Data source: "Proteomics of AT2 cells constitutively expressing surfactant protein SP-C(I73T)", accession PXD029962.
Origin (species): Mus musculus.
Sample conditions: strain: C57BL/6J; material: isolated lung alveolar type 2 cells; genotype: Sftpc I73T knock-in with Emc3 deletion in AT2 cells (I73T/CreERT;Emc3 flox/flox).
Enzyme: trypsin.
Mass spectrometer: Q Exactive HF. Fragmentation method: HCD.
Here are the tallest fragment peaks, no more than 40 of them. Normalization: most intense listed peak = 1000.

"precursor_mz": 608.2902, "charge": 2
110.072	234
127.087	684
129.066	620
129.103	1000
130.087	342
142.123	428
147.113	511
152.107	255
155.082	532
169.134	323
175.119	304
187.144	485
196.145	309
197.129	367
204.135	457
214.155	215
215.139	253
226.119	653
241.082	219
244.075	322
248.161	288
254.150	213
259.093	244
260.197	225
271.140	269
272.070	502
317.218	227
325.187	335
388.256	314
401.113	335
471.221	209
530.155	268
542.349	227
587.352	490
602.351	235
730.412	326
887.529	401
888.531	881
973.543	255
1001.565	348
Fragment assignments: y1-H2O = 129.103; y1-NH3 = 130.087; y1 = 147.113; y2 = 204.135; a2 = 244.075; internal AQA = 271.140; b2 = 272.070; y3 = 317.218; y4 = 388.256; b3 = 401.113; b4 = 530.155; y6 = 587.352
Top candidate: [Gln->pyro-Glu]-QC[Carbamidomethyl]EEVAQALGK
Certainty: very high, 99%
Modified residues: cyclisation to pyroglutamate on the N-terminus and carbamidomethylation on C2 | Chemical formula: C50H82N14O19S | Calculated monoisotopic mass: 1214.5601 Da | Error: +4.7 ppm | Intensity explained: 33% | Cleavages seen: 8 of 10 | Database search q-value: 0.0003 | Source protein: Galactokinase (Galk1, Q9R0N0) | Residues: 242-252 | Precursor neutral mass: 1214.566 Da | Order not fixed by the main ion series: Q1-C2, A6-Q7